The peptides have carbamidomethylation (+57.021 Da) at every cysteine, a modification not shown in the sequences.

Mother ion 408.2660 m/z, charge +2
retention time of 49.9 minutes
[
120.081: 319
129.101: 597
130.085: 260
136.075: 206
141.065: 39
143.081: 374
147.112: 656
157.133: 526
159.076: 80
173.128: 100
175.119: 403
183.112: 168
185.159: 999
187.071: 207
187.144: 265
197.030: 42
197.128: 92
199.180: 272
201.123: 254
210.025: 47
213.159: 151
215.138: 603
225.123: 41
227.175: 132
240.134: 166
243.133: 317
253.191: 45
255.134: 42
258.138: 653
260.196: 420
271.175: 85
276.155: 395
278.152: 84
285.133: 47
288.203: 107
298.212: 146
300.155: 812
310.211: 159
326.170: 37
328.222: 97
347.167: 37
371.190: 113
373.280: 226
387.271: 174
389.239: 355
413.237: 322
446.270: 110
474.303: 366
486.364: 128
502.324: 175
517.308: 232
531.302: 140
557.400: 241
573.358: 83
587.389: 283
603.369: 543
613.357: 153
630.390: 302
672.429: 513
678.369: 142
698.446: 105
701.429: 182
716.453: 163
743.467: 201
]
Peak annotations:
  129.101 y1-18
  130.085 y1-17
  147.112 y1
  213.159 b2
  276.155 y2
  389.239 y3
  502.324 y4
  603.369 y5
  698.446 y6-18
  716.453 y6
Top candidate: VLTLIEK 98%
PTMs: none | Calculated monoisotopic mass: 814.5164 Da | Cleavages seen: 6 of 6 | Measured neutral mass: 814.517 Da

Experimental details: Sample source (organism): Mus musculus. Sample conditions: material: neural stem cell line from fetal forebrain. The proteins were cleaved with trypsin. The instrument was Q Exactive.